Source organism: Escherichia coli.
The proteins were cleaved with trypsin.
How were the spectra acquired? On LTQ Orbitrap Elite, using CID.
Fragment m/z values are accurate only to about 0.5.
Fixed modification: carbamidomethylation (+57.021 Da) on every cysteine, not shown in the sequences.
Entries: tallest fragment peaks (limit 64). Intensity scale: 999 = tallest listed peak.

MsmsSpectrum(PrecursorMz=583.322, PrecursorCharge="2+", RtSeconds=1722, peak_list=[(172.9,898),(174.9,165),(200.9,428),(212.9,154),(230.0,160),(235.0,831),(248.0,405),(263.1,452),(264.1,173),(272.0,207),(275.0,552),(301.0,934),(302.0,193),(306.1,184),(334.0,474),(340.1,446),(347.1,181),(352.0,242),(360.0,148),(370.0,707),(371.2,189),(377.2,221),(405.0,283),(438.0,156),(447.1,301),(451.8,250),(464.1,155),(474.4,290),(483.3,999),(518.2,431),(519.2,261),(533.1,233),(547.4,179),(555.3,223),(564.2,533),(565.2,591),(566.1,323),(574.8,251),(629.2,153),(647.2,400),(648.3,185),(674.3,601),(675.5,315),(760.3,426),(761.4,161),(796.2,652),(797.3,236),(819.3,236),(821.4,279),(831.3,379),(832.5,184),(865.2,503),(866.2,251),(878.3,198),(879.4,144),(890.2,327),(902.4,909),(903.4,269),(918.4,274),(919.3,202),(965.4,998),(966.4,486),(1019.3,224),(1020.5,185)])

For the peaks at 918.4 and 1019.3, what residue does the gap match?
Subtraction gives 100.9, which matches the residue mass of threonine (T) (101.0).

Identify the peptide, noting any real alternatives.
TVSGFGNRVTK
How sure: 0.99

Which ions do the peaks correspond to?
- 248.0: y2 +TK
- 347.1: y3 +V
- 674.3: y6 +GNR
- 821.4: y7 +F
- 878.3: y8 +G
- 965.4: y9 +S
- 483.3: y9++
- 200.9: b2 +TV
- 819.3: b8
- 918.4: b9 +V
- 1019.3: b10 +T
- 230.0: y2-H2O
- 172.9: a2
- 919.3: b9 isotope
- 966.4: y9 isotope
- 1020.5: b10 isotope

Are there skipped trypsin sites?
Missed cleavages: 1; C-terminal to R8.